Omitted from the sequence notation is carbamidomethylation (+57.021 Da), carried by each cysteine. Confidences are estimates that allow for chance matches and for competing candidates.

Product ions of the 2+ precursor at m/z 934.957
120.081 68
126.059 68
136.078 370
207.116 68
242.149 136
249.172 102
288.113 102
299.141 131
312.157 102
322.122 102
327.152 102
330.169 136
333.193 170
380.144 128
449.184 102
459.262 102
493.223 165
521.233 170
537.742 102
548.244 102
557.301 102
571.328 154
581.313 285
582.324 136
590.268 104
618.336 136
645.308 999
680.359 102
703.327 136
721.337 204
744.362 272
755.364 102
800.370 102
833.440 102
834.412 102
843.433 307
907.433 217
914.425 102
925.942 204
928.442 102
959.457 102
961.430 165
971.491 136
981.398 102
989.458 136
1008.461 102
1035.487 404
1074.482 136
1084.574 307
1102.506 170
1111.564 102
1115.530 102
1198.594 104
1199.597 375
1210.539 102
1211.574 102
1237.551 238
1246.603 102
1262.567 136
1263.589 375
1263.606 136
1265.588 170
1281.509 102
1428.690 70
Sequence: LSEYLDIQYVPPEM[Oxidation]R
Reliability: firm
Modifications: oxidation on M14 | Chemical formula: C84H129N19O27S | Theoretical neutral mass: 1867.9026 Da | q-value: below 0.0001 | Residues whose order the peaks leave open: L1-E3, P12-R15
Peak annotations: 548.24 is y4 | 645.31 is y5 | 744.36 is y6 | 907.43 is y7 | 1035.49 is y8 | 1263.61 is y10 | 330.17 is b3 | 493.22 is b4 | 721.34 is b6 | 834.41 is b7 | 843.43 is y7-CH4SO | 971.49 is y8-CH4SO | 1084.57 is y9-CH4SO | 1199.60 is y10-CH4SO | 312.16 is b3-H2O | 703.33 is b6-H2O | 925.94 is p-H2O^2 | 380.14 is int. SEY | 136.08 is Imm-Y

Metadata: Derived from Sus scrofa domesticus. The sample: material: spermatozoa. Proteolytic enzyme: trypsin. Instrument = TripleTOF 5600.